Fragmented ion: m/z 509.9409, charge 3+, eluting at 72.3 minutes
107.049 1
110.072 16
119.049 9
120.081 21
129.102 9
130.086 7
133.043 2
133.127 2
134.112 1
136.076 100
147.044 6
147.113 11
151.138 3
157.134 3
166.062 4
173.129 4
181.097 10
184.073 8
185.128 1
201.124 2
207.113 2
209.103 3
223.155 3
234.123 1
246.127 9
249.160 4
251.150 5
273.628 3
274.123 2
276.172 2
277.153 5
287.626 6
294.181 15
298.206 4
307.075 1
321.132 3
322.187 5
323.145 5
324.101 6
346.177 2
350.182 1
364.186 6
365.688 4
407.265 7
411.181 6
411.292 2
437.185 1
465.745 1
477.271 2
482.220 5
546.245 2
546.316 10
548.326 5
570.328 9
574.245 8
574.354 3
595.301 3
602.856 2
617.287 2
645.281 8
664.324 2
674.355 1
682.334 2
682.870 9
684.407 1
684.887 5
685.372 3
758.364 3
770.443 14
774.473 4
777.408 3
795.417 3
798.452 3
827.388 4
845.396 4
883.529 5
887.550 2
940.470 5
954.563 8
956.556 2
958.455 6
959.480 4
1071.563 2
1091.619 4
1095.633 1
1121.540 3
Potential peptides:
  YC[+57.0215]IHALSLYLFK, 99%
Modified residues: carbamidomethylation on C2
Precursor error: +3.5 ppm
Matched intensity: 75%
Backbone bonds with an ion: 11 of 11
Peaks accounted for: 136.076 (Y immonium) | 120.081 (F immonium) | 110.072 (H immonium) | 294.181 (y2+) | 770.443 (y6+) | 147.113 (y1+) | 546.316 (y9++) | 129.102 (y1-H2O+) | 682.870 (y11++) | 246.127 (int. C[+57.0215]I-CO) | 570.328 (y4+) | 954.563 (y8+) | 574.245 (b4+) | 645.281 (b5+) | 130.086 (y1-NH3+) | 407.265 (y3+) | 287.626 (b4++) | 411.181 (int. C[+57.0215]IH) | 364.186 (int. SLY) | 324.101 (b2+) | 883.529 (y7+) | 482.220 (int. C[+57.0215]IHA) | 251.150 (int. IH) | 322.187 (int. IHA) | 323.145 (b5++) | 277.153 (y2-NH3+) | 940.470 (b8-H2O+) | 845.396 (b7+) | 827.388 (b7-H2O+) | 1091.619 (y9+) | 173.129 (int. LS-CO) | 758.364 (b6+) | 157.134 (int. AL-CO) | 209.103 (int. HA) | 1121.540 (b9+) | 223.155 (int. IH-CO) | 274.123 (int. C[+57.0215]I) | 546.245 (a4+) | 617.287 (a5+) | 201.124 (int. LS) | 477.271 (int. LSLY) | 346.177 (int. SLY-H2O) | 133.043 (C(cam) immonium) | 276.172 (y2-H2O+) | 602.856 (y10++) | 437.185 (b3+) | 185.128 (int. AL) | 674.355 (y11-NH3++)

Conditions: Source species: Homo sapiens. Recorded for this sample: extract: diGly (K-epsilon-GG) ubiquitin remnant enrichment; method: triplex SILAC (light/medium/heavy), basic reversed-phase fractionation, Q Exactive; silac mix: light DMSO, medium lenalidomide 1 uM, heavy lenalidomide 10 uM; fraction: 4. The data were collected using HCD fragmentation.